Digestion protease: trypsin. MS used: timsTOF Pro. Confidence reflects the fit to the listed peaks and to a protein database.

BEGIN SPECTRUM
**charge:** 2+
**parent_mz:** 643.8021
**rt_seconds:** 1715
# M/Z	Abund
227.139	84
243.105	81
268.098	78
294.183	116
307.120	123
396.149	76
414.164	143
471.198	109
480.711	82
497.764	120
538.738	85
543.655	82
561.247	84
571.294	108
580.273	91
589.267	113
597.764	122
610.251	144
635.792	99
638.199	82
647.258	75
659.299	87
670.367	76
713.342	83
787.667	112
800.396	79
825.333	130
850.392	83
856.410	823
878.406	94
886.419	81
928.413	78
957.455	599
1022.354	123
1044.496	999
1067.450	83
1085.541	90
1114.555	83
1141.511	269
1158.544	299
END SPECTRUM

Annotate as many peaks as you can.
| m/z | ion |
|---|---|
| 294.183 | y2 +FK |
| 571.294 | y4 +NY |
| 670.367 | y5 +V |
| 856.410 | y7 +GE |
| 957.455 | y8 +T |
| 1044.496 | y9 +S |
| 1158.544 | y10 +N |
| 243.105 | b2 +(+57.02)-AN |
| 1141.511 | y10-NH3 |
| 414.164 | b4-NH3 |

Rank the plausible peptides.
(+57.02)-ANSTGEVNYFK (prob. 0.85); or something else (prob. 0.15)

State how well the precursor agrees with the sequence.
Theoretical m/z = 643.8042, thus error = -3.3 ppm.